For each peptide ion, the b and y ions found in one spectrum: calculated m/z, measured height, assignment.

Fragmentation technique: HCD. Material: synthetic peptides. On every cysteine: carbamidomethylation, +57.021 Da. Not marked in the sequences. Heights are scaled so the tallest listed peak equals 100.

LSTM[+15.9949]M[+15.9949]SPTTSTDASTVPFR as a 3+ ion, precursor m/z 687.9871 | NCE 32
175.119:17 y1
201.123:18 b2
210.124:15 y3 2+
419.240:100 y3
518.309:37 y4
619.356:46 y5
683.274:11 b6
706.388:79 y6
777.425:53 y7
892.452:37 y8
993.500:21 y9
1080.532:10 y10

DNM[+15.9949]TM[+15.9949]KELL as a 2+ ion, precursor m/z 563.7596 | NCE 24
132.102:46 y1
230.077:10 b2
245.186:38 y2
374.229:2 y3
377.113:10 b3
441.670:100 b7 2+
449.225:9 y7 2+
478.160:3 b4
498.212:78 b8 2+
502.324:7 y4
506.246:6 y8 2+
625.196:7 b5
649.359:7 y5
750.407:17 y6
753.291:7 b6
882.333:95 b7
897.442:7 y7
995.417:52 b8

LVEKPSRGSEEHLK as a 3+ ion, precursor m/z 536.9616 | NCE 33
147.113:10 y1
213.160:18 b2
260.197:10 y2
342.202:2 b3
397.256:4 y3
405.745:1 b7 2+
470.297:1 b4
478.251:1 y8 2+
521.767:1 y9 2+
526.298:3 y4
542.293:1 b10 2+
570.294:54 y10 2+
606.815:6 b11 2+
634.341:29 y11 2+
675.344:23 b12 2+
698.863:100 y12 2+
731.886:5 b13 2+
742.373:1 y6
748.397:25 y13 2+
799.394:1 y7
1139.580:3 y10
1212.622:3 b11

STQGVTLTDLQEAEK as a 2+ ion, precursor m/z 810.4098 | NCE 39
147.113:55 y1
189.087:40 b2
276.155:33 y2
317.146:7 b3
347.193:99 y3
374.167:100 b4
476.235:78 y4
604.294:41 y5
717.378:71 y6
832.405:35 y7
933.452:72 y8
1046.536:18 y9
1147.584:51 y10
1303.674:6 y12

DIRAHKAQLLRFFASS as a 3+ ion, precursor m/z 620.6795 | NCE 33
106.050:45 y1
193.082:60 y2
229.118:8 b2
264.119:3 y3
297.161:6 b5 2+
361.209:100 b6 2+
385.219:9 b3
396.727:67 b7 2+
456.257:7 b4
460.757:17 b8 2+
517.299:24 b9 2+
573.841:7 b10 2+
593.315:53 b5
634.362:11 y11 2+
651.891:12 b11 2+
702.891:3 y12 2+
714.357:15 y6
721.410:15 b6
725.425:11 b12 2+
792.448:8 b7
798.960:35 b13 2+
816.460:4 y14 2+
827.441:34 y7
834.478:67 b14 2+
877.994:19 b15 2+
940.525:31 y8
1068.584:28 y9
1139.621:25 y10

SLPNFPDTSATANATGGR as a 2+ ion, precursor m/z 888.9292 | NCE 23
201.123:1 b2
289.162:1 y3
298.176:1 b3
390.210:1 y4
412.219:1 b4
461.247:1 y5
559.287:7 b5
575.290:1 y6
609.789:2 y13 2+
646.327:1 y7
683.323:4 y14 2+
740.345:1 y15 2+
747.374:2 y8
771.367:1 b7
788.871:100 y16 2+
818.411:1 y9
845.413:1 y17 2+
872.415:1 b8
905.444:1 y10
1006.491:1 y11
1121.518:1 y12
1218.571:25 y13
1365.639:2 y14
1479.682:1 y15

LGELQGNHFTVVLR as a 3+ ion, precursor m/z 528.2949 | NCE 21
171.113:29 b2
175.119:1 y1
194.139:1 y3 2+
243.674:1 y4 2+
288.203:1 y2
294.197:1 y5 2+
300.155:28 b3
367.732:1 y6 2+
387.271:3 y3
413.239:9 b4
425.214:4 b8 2+
436.261:4 y7 2+
486.340:5 y4
493.283:4 y8 2+
498.749:6 b9 2+
521.793:51 y9 2+
541.298:7 b5
549.272:3 b10 2+
585.823:38 y10 2+
587.388:9 y5
598.320:1 b6
598.807:1 b11 2+
642.365:45 y11 2+
648.341:1 b12 2+
706.886:42 y12 2+
712.362:1 b7
734.456:3 y6
735.397:100 y13 2+
849.421:1 b8
871.515:1 y7
985.558:1 y8
1042.579:1 y9
1295.674:1 b12

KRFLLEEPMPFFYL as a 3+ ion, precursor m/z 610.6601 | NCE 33
132.102:72 y1
285.203:1 b2
295.165:100 y2
394.245:1 b6 2+
432.272:1 b3
442.234:2 y3
458.766:6 b7 2+
507.293:21 b8 2+
545.356:2 b4
572.813:56 b9 2+
621.339:25 b10 2+
658.440:5 b5
686.355:9 y5
694.873:58 b11 2+
768.408:38 b12 2+
787.482:9 b6
849.939:5 b13 2+
916.525:12 b7
1013.578:4 b8
1144.618:22 b9
1388.740:1 b11

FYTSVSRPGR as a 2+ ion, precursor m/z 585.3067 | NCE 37
175.119:100 y1
311.139:34 b2
329.193:43 y3
379.717:11 y7 2+
430.241:31 y8 2+
511.773:36 y9 2+
572.326:9 y5
758.427:18 y7
841.420:18 b7
859.474:36 y8

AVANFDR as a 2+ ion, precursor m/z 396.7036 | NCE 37
171.113:38 b2
175.119:75 y1
242.150:1 b3
290.146:9 y2
437.214:16 y3
551.257:25 y4
622.294:100 y5
721.363:4 y6